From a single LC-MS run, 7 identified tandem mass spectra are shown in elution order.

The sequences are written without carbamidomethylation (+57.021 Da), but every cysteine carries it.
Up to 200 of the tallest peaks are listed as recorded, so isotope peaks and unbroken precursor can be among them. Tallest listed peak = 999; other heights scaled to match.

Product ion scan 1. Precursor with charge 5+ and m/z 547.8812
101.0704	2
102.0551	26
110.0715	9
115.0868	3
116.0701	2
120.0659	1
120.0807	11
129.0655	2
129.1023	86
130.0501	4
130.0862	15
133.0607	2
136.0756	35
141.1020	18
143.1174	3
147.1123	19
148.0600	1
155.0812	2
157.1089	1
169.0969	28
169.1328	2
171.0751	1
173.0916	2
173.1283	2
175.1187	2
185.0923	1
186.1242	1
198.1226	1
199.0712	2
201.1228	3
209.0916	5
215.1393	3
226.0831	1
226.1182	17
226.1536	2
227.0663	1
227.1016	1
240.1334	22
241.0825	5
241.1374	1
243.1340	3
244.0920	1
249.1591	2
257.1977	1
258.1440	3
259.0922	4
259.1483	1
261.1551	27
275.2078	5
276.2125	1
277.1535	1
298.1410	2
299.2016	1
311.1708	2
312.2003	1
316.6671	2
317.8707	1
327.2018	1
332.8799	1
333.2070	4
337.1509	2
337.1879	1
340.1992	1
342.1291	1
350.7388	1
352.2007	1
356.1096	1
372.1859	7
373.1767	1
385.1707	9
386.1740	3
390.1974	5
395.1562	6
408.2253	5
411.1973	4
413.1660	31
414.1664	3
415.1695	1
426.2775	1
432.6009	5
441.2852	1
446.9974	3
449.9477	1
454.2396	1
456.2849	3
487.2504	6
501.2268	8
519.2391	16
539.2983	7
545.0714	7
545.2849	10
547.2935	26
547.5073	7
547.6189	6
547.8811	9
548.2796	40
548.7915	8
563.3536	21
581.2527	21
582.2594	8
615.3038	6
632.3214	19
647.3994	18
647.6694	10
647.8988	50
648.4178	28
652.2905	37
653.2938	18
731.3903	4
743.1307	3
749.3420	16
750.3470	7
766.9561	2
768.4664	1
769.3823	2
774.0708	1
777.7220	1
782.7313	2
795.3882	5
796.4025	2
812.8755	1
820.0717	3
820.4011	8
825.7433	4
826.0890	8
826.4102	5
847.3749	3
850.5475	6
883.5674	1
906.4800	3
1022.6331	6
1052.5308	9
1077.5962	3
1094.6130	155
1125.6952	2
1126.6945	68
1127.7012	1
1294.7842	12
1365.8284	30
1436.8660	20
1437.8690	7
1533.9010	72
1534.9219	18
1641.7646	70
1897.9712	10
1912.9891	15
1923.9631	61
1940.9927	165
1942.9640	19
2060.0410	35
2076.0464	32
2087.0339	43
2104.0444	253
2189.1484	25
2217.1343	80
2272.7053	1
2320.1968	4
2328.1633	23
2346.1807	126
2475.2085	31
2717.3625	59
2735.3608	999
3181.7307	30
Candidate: RGVKRPREDHGRGYFEYIEENK
Conf.: high
PTMs: none; Elemental formula: C119H183N39O36; Share of listed intensity explained: 70%; Order not shown by the fragments: R1-R5, P6-R7, H10-F15
Identified fragments: 102.0551 -> immonium E, 110.0715 -> immonium H, 120.0807 -> immonium F, 129.1023 -> y1-H2O, 130.0862 -> y1-NH3, 136.0756 -> immonium Y, 147.1123 -> y1, 261.1551 -> y2, 299.2016 -> b5 2+, 316.6671 -> y5 2+, 327.2018 -> b8 3+, 372.1859 -> y3-H2O, 390.1974 -> y3, 501.2268 -> y4-H2O, 519.2391 -> y4, 539.2983 -> b9-NH3 2+, 547.8811 -> precursor 5+, 615.3038 -> y5-NH3, 632.3214 -> y5, 647.6694 -> b16 3+, 782.7313 -> b19 3+, 795.3882 -> y6, 812.8755 -> y13-NH3 2+, 825.7433 -> b20 3+, 850.5475 -> b7, 906.4800 -> b15 2+, 1052.5308 -> b17 2+, 1077.5962 -> b9-NH3, 1094.6130 -> b9, 1641.7646 -> y13, 1912.9891 -> a16, 1923.9631 -> b16-NH3, 1940.9927 -> b16, 2076.0464 -> a17, 2087.0339 -> b17-NH3, 2104.0444 -> b17, 2189.1484 -> a18, 2217.1343 -> b18, 2328.1633 -> b19-H2O, 2346.1807 -> b19, 2475.2085 -> b20, 2735.3608 -> precursor

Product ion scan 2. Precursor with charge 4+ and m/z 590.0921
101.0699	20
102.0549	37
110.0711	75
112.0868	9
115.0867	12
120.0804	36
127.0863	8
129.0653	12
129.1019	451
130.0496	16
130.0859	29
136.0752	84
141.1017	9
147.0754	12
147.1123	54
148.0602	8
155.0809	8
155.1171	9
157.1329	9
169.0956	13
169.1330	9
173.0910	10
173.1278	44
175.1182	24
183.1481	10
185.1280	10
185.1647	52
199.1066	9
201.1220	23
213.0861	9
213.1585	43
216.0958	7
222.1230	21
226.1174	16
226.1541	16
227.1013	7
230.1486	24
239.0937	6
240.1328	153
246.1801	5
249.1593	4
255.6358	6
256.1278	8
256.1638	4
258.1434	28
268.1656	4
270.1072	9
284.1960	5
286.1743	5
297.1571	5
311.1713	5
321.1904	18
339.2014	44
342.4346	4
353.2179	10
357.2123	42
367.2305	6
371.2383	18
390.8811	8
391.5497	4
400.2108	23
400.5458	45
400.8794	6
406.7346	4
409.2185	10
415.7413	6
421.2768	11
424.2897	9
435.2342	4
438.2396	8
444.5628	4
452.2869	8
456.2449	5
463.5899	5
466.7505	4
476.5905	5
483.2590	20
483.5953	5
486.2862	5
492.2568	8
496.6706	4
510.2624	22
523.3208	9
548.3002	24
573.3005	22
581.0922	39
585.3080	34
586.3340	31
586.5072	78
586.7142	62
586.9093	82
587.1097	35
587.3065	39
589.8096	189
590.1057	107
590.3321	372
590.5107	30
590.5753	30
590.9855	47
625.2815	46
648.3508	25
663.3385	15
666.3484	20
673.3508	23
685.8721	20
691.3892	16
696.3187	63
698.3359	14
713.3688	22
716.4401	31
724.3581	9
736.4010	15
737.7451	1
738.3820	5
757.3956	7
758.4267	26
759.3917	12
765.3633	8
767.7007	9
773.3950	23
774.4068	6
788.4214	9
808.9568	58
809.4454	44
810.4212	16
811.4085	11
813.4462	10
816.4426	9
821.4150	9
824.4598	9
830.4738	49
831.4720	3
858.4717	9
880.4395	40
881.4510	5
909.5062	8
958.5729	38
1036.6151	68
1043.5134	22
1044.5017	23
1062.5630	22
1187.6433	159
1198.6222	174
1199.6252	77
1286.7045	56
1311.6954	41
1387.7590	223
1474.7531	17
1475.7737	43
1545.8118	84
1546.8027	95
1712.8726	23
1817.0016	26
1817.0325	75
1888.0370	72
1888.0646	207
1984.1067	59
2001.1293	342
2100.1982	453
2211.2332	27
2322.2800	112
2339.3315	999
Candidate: EKVLATVTKTVGGDKNGGTRVVK
Conf.: very high
PTMs: none; Elemental formula: C101H181N31O33; Share of listed intensity explained: 38%; Order not shown by the fragments: E1-K2, T6-V7, G12-D14, G17-R20
Identified fragments: 102.0549 -> a1, 112.0868 -> immonium R-NH3, 129.1019 -> y1-H2O, 130.0859 -> y1-NH3, 147.1123 -> y1, 173.1278 -> y3 2+, 216.0958 -> GGT internal, 230.1486 -> a2, 240.1328 -> b2-H2O, 246.1801 -> y2, 258.1434 -> b2, 268.1656 -> LAT-H2O internal, 284.1960 -> VLA internal, 286.1743 -> LAT internal, 339.2014 -> b3-H2O, 357.2123 -> b3, 406.7346 -> y8-H2O 2+, 415.7413 -> y8 2+, 452.2869 -> b4-H2O, 523.3208 -> b5-H2O, 685.8721 -> y14-NH3 2+, 691.3892 -> b14-H2O 2+, 716.4401 -> y7, 737.7451 -> b22 3+, 758.4267 -> y15 2+, 808.9568 -> y16 2+, 813.4462 -> y8-NH3, 830.4738 -> y8, 831.4720 -> y8 iso1, 958.5729 -> y9, 1187.6433 -> y12, 1286.7045 -> y13, 1387.7590 -> y14, 1817.0325 -> y18, 1888.0646 -> y19, 1984.1067 -> y20-NH3, 2001.1293 -> y20, 2100.1982 -> y21, 2211.2332 -> b22

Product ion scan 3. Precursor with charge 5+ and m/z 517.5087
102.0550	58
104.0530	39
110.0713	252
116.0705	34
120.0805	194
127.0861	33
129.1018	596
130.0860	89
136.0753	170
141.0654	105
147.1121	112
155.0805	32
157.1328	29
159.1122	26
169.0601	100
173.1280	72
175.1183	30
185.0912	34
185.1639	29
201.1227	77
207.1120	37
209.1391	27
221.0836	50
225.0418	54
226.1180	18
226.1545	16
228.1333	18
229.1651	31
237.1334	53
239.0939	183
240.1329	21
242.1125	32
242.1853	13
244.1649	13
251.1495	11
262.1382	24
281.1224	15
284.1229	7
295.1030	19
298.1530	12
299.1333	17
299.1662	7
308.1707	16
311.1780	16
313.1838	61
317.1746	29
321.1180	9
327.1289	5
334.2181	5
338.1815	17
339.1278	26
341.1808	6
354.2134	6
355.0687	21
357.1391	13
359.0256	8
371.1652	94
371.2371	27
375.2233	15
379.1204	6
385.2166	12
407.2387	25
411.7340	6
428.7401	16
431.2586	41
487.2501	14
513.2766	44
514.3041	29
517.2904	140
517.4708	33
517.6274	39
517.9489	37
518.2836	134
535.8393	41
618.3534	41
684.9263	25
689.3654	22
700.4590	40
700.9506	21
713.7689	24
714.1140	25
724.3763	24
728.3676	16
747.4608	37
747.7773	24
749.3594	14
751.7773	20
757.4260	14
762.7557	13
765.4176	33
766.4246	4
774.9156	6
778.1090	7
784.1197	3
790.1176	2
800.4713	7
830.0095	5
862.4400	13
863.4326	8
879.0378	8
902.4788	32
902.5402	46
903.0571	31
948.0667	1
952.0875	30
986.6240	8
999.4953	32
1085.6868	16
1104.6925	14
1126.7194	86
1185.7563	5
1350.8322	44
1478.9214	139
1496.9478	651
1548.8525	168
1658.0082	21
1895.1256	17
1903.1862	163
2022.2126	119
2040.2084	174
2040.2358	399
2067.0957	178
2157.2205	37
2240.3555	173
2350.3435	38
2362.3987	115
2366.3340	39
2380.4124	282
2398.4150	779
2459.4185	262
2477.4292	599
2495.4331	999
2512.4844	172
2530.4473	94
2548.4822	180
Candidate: ANGTTVHVGIHPSKVVITRLKLDK
Conf.: very high
PTMs: none; Elemental formula: C115H199N35O32; Share of listed intensity explained: 54%; Order not shown by the fragments: G3-T4, V8-H11, S13-V15, I17-K21
Identified fragments: 110.0713 -> immonium H, 129.1018 -> y1-H2O, 130.0860 -> y1-NH3, 147.1121 -> y1, 169.0601 -> b2-NH3, 173.1280 -> TV-CO internal, 185.0912 -> PS internal, 201.1227 -> TV internal, 209.1391 -> VH-CO internal, 237.1334 -> VH internal, 242.1853 -> LK internal, 251.1495 -> IH internal, 262.1382 -> y2, 308.1707 -> GIH internal, 313.1838 -> PSK internal, 327.1289 -> b4-NH3, 338.1815 -> TVH internal, 371.2371 -> ITR internal, 375.2233 -> y3, 407.2387 -> HVGI internal, 700.4590 -> y12 2+, 713.7689 -> y19 3+, 747.4608 -> y20 3+, 952.0875 -> y17 2+, 986.6240 -> y8, 1085.6868 -> y9, 1478.9214 -> y13-H2O, 1496.9478 -> y13, 1903.1862 -> y17, 2022.2126 -> y18-H2O, 2040.2358 -> y18, 2240.3555 -> y20, 2380.4124 -> y22-H2O, 2398.4150 -> y22, 2495.4331 -> y23-NH3, 2512.4844 -> y23

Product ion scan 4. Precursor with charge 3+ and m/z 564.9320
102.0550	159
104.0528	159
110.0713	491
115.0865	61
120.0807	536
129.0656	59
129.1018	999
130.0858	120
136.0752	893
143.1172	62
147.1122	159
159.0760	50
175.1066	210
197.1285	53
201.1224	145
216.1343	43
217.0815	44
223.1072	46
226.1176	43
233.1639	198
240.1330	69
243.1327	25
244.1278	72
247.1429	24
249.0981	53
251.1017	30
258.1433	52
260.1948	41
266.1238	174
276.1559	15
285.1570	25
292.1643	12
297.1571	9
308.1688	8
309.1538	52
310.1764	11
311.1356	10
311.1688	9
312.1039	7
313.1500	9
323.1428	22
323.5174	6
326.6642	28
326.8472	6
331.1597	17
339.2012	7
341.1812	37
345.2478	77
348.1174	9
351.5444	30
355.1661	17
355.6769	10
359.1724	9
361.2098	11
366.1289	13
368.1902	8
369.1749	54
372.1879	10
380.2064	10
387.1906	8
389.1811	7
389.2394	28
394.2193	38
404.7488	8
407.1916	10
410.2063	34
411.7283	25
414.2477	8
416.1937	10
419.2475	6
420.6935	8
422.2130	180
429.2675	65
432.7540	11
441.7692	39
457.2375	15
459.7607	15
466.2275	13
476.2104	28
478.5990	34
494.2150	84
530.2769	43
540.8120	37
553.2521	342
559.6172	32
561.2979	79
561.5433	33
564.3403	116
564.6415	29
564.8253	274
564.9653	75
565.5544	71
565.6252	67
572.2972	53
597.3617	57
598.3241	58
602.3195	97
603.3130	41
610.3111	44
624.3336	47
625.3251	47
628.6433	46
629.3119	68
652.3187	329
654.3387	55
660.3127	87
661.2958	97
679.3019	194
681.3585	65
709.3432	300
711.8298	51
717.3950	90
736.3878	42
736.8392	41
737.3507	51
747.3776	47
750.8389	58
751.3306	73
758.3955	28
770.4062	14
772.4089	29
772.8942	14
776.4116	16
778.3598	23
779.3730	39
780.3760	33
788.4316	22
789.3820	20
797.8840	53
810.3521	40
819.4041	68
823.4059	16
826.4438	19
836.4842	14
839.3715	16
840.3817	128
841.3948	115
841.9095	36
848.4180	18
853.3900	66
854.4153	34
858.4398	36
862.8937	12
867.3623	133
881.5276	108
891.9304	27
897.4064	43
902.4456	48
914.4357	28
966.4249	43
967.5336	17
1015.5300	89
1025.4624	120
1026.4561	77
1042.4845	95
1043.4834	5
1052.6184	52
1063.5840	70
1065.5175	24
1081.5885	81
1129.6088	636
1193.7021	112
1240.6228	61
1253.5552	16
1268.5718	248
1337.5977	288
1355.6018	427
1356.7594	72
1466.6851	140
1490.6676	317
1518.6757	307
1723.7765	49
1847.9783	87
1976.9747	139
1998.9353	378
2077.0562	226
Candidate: HQGVMVGMGQKDSYVG
Conf.: very high
PTMs: none; Elemental formula: C71H113N21O23S2; Share of listed intensity explained: 34%; Order not shown by the fragments: K11-D12, V15-G16
Identified fragments: 104.0528 -> immonium M, 110.0713 -> immonium H, 136.0752 -> immonium Y, 175.1066 -> y2, 249.0981 -> b2-NH3, 266.1238 -> b2, 285.1570 -> QGV internal, 313.1500 -> KDS-H2O internal, 323.1428 -> b3, 326.6642 -> b6 2+, 331.1597 -> KDS internal, 348.1174 -> DSY-H2O internal, 366.1289 -> DSY internal, 372.1879 -> QKD internal, 394.2193 -> a4, 407.1916 -> y4-H2O, 416.1937 -> QGVM internal, 420.6935 -> b8 2+, 422.2130 -> b4, 553.2521 -> b5, 652.3187 -> b6, 709.3432 -> b7, 750.8389 -> b14-H2O 2+, 751.3306 -> b14-NH3 2+, 778.3598 -> y15 2+, 840.3817 -> b8, 897.4064 -> b9, 966.4249 -> y9-H2O, 1025.4624 -> b10, 1253.5552 -> y12-H2O, 1268.5718 -> b12, 1337.5977 -> b13-H2O, 1355.6018 -> b13, 1518.6757 -> b14

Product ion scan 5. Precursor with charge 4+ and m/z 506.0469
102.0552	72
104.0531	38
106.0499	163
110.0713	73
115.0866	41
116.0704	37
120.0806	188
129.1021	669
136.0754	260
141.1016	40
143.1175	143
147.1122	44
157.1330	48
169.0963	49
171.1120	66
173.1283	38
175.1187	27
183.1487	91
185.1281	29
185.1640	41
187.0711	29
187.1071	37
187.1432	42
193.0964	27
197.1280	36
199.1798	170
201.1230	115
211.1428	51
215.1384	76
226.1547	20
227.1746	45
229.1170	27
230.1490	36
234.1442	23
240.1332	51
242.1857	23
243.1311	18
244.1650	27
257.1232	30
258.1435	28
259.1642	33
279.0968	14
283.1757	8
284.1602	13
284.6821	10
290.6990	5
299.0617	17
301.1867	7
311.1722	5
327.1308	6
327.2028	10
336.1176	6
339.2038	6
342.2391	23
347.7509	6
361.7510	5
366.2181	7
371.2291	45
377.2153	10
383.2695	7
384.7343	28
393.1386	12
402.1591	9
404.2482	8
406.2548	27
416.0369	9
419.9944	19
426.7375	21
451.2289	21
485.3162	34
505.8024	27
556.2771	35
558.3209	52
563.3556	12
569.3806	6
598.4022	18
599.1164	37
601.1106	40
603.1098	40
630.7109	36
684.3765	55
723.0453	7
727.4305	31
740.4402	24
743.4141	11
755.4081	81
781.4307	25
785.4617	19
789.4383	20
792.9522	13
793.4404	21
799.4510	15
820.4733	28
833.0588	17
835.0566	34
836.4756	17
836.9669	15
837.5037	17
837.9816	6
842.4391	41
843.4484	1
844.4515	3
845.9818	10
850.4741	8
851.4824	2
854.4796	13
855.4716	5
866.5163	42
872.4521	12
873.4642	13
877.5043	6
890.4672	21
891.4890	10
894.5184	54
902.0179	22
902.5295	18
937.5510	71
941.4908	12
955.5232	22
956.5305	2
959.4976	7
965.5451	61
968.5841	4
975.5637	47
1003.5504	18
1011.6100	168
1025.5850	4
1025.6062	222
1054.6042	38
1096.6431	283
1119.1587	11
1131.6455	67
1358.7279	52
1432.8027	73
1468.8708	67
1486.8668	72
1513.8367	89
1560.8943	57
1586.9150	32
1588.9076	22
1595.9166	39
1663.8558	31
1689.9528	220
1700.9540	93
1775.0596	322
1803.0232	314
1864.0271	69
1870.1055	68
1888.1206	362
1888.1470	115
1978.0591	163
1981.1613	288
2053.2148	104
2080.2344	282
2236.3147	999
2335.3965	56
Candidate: LTERKDFIKTTVKELIS
Conf.: very high
PTMs: none; Elemental formula: C91H157N23O28; Share of listed intensity explained: 16%; Order not shown by the fragments: L1-T2, E3-D6, T10-V12
Identified fragments: 102.0552 -> immonium E, 106.0499 -> y1, 120.0806 -> immonium F, 187.1432 -> a2, 197.1280 -> b2-H2O, 201.1230 -> y2-H2O, 215.1384 -> b2, 743.4141 -> b6, 836.4756 -> b14-H2O 2+, 836.9669 -> b14-NH3 2+, 872.4521 -> b7-H2O, 890.4672 -> b7, 902.0179 -> b15 2+, 1003.5504 -> b8, 1131.6455 -> b9, 1432.8027 -> b12, 1560.8943 -> b13, 1689.9528 -> b14, 1803.0232 -> b15

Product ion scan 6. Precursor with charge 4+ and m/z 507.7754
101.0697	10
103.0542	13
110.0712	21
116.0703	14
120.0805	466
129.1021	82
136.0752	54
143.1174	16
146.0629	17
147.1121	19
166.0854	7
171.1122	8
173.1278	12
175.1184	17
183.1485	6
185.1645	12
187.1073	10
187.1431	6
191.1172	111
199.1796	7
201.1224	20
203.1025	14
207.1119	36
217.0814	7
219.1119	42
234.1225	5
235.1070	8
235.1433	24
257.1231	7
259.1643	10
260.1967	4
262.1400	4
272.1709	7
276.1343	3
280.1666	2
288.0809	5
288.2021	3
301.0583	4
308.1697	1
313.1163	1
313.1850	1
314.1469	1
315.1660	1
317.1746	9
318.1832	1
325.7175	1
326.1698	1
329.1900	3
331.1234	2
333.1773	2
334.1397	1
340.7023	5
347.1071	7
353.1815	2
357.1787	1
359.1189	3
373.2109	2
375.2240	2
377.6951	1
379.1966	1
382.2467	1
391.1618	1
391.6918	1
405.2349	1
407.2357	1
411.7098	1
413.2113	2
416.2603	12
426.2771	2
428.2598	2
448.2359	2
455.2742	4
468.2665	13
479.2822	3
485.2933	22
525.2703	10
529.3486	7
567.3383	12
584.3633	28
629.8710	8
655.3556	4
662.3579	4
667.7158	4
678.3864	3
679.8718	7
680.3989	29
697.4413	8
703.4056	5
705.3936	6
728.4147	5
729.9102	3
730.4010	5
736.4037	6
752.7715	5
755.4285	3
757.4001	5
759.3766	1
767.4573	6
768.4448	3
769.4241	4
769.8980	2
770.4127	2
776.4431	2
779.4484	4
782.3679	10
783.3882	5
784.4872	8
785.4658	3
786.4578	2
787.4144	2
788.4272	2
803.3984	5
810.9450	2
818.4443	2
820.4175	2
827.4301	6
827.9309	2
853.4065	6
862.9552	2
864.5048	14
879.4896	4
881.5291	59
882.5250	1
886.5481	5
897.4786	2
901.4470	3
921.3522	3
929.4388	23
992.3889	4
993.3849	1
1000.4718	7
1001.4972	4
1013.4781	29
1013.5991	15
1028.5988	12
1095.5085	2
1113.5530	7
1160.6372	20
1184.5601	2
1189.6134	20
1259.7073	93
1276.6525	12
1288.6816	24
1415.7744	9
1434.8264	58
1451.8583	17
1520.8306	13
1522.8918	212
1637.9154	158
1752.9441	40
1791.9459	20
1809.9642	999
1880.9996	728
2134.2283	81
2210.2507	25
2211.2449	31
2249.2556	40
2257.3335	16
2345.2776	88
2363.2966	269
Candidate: FAGDDAPRAVFPSIVGRPR
Conf.: very high
PTMs: none; Elemental formula: C91H142N28O25; Share of listed intensity explained: 67%; Order not shown by the fragments: P7-V10, P12-S13, G16-R17
Identified fragments: 120.0805 -> immonium F, 143.1174 -> AV-CO internal, 171.1122 -> AV internal, 173.1278 -> SI-CO internal, 175.1184 -> y1, 191.1172 -> a2, 201.1224 -> SI internal, 219.1119 -> b2, 272.1709 -> y2, 276.1343 -> b3, 288.0809 -> GDD internal, 359.1189 -> AGDD internal, 391.1618 -> b4, 468.2665 -> y4-NH3, 485.2933 -> y4, 567.3383 -> y5-NH3, 584.3633 -> y5, 697.4413 -> y6, 767.4573 -> y7-NH3, 810.9450 -> y15-NH3 2+, 864.5048 -> y8-NH3, 881.5291 -> y8, 882.5250 -> y8 iso1, 1028.5988 -> y9, 1434.8264 -> y13-NH3, 1451.8583 -> y13, 1522.8918 -> y14, 1637.9154 -> y15, 1752.9441 -> y16, 1791.9459 -> y17-H2O, 1809.9642 -> y17, 1880.9996 -> y18

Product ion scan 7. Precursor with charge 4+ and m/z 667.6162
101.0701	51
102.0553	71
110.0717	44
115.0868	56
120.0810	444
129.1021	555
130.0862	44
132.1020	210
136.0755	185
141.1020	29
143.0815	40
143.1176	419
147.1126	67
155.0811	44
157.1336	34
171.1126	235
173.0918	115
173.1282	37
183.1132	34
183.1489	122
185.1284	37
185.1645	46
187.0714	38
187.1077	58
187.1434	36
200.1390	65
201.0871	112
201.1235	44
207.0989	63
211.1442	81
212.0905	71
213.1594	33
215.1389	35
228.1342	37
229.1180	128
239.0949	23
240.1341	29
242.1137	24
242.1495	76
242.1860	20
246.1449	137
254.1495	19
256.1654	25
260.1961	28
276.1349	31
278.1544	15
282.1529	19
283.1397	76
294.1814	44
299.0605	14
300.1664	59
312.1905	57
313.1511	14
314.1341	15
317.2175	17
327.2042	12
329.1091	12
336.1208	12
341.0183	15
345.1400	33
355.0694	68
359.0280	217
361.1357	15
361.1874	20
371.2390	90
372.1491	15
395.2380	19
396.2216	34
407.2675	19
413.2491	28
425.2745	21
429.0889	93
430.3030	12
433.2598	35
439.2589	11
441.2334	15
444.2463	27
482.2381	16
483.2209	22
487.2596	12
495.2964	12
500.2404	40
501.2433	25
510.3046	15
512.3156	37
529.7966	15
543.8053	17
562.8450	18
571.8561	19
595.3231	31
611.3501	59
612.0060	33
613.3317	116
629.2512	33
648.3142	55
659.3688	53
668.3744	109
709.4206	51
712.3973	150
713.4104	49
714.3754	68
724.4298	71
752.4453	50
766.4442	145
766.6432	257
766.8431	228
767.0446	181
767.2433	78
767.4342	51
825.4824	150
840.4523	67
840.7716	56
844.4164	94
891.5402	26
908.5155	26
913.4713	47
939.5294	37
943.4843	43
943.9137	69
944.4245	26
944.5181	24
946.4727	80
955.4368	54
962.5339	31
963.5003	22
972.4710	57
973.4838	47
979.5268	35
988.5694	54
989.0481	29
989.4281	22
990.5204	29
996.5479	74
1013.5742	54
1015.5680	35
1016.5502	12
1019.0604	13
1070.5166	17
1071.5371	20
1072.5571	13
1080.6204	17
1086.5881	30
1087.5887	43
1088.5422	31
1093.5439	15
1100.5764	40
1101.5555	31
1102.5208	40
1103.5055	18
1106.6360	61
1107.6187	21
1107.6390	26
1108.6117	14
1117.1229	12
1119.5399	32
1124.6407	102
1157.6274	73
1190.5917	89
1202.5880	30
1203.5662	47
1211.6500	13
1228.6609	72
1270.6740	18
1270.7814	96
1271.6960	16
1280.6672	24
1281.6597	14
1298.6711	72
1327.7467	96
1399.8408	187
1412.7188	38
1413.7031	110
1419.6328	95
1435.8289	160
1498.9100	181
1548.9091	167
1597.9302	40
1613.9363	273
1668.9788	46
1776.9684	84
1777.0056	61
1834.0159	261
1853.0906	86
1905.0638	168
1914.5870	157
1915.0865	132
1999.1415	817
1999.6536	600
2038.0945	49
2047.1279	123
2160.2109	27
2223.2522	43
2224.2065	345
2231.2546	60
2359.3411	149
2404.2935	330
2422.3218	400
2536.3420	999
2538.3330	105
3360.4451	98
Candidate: AENGKLVINGKPITIFQERDPTNI
Conf.: very high
PTMs: none; Elemental formula: C118H195N33O37; Share of listed intensity explained: 33%; Order not shown by the fragments: A1-E2, N3-G4, K5-L6, I13-T14, E18-D20, P21-T22
Identified fragments: 101.0701 -> immonium Q, 102.0553 -> immonium E, 120.0810 -> immonium F, 132.1020 -> y1, 173.0918 -> a2, 201.0871 -> b2, 228.1342 -> y2-H2O, 229.1180 -> y2-NH3, 242.1137 -> b5-NH3 2+, 246.1449 -> y2, 294.1814 -> PIT-H2O internal, 300.1664 -> NGK internal, 312.1905 -> PIT internal, 313.1511 -> PTN internal, 314.1341 -> DPT internal, 327.2042 -> VIN internal, 372.1491 -> b4, 413.2491 -> b8 2+, 425.2745 -> PITI internal, 444.2463 -> y4, 482.2381 -> b5-H2O, 483.2209 -> b5-NH3, 595.3231 -> b6-H2O, 611.3501 -> b12 2+, 613.3317 -> b6, 712.3973 -> b7, 766.4442 -> b15-NH3 2+, 825.4824 -> b8, 844.4164 -> y7, 913.4713 -> y16-NH3 2+, 939.5294 -> b9, 972.4710 -> y8, 979.5268 -> b10-NH3, 996.5479 -> b10, 1019.0604 -> y18-H2O 2+, 1102.5208 -> y9-NH3, 1106.6360 -> b11-H2O, 1107.6187 -> b11-NH3, 1107.6390 -> b11-H2O iso1, 1119.5399 -> y9, 1124.6407 -> b11, 1211.6500 -> b22 2+, 1435.8289 -> b14, 1548.9091 -> b15, 2038.0945 -> y18-NH3, 2224.2065 -> b20, 2404.2935 -> b22-H2O, 2422.3218 -> b22, 2536.3420 -> b23
Probable co-eluting peptide: SGPFGQIFRPDN [z=2] - 345.1400 -> y3, 501.2433 -> y4, 648.3142 -> y5, 946.4727 -> y8, 990.5204 -> b9, 1093.5439 -> y9, 1190.5917 -> y10, 1202.5880 -> b11

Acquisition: This sample is of Mus musculus origin. Data were acquired on peptides that had not been treated with a protease. Acquisition instrument: Q Exactive.